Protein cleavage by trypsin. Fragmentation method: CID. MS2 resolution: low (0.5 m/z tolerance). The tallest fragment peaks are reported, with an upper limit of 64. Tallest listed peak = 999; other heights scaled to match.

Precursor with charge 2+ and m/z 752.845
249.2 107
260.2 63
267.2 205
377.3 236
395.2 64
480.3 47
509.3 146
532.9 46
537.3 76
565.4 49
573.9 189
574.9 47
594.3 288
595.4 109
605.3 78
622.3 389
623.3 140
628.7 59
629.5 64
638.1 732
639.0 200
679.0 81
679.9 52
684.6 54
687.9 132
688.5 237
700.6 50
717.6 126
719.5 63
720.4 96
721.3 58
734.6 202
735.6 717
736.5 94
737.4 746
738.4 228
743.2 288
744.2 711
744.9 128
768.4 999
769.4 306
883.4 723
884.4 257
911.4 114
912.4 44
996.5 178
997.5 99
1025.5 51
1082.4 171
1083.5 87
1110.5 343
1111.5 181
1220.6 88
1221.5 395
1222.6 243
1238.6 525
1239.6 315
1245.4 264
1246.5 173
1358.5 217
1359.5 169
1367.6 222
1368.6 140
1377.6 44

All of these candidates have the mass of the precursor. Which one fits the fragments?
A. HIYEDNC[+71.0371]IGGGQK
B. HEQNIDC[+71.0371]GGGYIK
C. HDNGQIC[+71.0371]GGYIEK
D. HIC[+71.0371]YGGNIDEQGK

B, peptide HEQNIDC[+71.0371]GGGYIK.

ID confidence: 90%
Matched peaks:
* 249.2 = b2-H2O
* 260.2 = y2
* 267.2 = b2
* 377.3 = b3-H2O
* 395.2 = b3
* 480.3 = y4
* 509.3 = b4
* 537.3 = y5
* 594.3 = y6
* 595.4 = y6 isotope
* 605.3 = b5-NH3
* 622.3 = b5
* 623.3 = b5 isotope
* 684.6 = y12++
* 720.4 = b6-NH3
* 721.3 = b6-NH3 isotope
* 737.4 = b6
* 738.4 = b6 isotope
* 744.2 = p-H2O++
* 768.4 = y7
* 769.4 = y7 isotope
* 883.4 = y8
* 884.4 = y8 isotope
* 911.4 = b7
* 912.4 = b7 isotope
* 996.5 = y9
* 997.5 = y9 isotope
* 1025.5 = b9
* 1082.4 = b10
* 1083.5 = b10 isotope
* 1110.5 = y10
* 1111.5 = y10 isotope
* 1220.6 = y11-H2O
* 1221.5 = y11-NH3
* 1222.6 = y11-NH3 isotope
* 1238.6 = y11
* 1239.6 = y11 isotope
* 1245.4 = b11
* 1246.5 = b11 isotope
* 1358.5 = b12
* 1359.5 = b12 isotope
* 1367.6 = y12
* 1368.6 = y12 isotope